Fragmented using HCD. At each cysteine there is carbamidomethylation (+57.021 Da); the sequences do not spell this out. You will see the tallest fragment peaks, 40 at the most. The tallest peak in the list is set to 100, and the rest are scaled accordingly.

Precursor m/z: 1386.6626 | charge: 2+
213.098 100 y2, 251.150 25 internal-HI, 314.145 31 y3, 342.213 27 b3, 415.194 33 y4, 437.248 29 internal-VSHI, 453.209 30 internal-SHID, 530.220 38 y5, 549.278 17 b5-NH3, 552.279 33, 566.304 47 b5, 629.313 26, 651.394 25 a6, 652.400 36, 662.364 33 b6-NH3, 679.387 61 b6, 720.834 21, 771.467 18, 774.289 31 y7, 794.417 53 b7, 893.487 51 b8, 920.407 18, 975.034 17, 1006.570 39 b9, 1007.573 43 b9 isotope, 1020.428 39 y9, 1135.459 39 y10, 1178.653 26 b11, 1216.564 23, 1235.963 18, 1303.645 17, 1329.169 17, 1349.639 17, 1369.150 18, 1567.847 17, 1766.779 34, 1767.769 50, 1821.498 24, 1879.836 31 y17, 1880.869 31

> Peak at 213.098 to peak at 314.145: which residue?
The residue mass of threonine (T) is 101.048, which matches the gap of 101.047.

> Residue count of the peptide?
25 residues.

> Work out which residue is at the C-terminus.
G (glycine).

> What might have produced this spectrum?
NKVSHIDVITAEMAKDFVEDDTTHG
Estimated probability: 99%

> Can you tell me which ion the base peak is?
The peak at m/z 213.098 comes from y2, that is, the last 2 residues (HG), charge 1+.

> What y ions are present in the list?
y2, y3, y4, y5, y7, y9, y10 and y17.

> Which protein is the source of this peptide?
Structural maintenance of chromosomes protein 3 (SMC3, Q9UQE7), residues 1193 to 1217.